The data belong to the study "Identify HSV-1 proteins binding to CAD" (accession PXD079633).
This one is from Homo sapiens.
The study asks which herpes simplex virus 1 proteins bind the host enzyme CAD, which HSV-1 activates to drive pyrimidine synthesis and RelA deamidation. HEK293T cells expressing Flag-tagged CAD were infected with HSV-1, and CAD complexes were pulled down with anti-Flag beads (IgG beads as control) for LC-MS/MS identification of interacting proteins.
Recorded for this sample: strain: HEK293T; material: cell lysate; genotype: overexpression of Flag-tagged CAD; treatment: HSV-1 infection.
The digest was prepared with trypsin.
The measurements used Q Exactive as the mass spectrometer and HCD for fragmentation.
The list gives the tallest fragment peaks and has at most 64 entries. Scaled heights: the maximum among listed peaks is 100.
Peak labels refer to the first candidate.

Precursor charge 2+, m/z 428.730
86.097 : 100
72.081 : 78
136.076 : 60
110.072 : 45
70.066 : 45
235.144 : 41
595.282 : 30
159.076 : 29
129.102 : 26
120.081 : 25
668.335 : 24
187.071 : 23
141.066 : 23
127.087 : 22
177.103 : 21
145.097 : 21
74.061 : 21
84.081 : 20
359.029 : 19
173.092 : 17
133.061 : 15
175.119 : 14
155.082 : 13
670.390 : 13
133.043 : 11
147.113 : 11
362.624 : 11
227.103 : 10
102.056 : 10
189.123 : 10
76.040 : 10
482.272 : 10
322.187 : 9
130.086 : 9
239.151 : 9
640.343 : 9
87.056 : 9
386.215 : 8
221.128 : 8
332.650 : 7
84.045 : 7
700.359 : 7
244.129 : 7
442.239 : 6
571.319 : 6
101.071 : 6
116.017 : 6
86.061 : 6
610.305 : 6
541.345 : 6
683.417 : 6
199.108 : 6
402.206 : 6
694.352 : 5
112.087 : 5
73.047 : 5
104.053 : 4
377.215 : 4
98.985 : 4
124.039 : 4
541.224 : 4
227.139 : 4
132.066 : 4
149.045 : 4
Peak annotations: 76.040 (y1 +G) | 189.123 (y2 +L) | 571.319 (y5 +RPE) | 670.390 (y6 +V) | 187.071 (b2 +GE) | 442.239 (b4 +VR) | 668.335 (b6 +PE) | 159.076 (a2) | 640.343 (a6) | 482.272 (internal EVRP) | 70.066 (immonium P) | 72.081 (immonium V) | 84.045 (immonium E-H2O) | 86.097 (immonium L/I) | 102.056 (immonium E) | 112.087 (immonium R-NH3)
Call: GEVRPELG (toss-up, 60%); other (toss-up, 40%)
Precursor neutral mass: 855.445 Da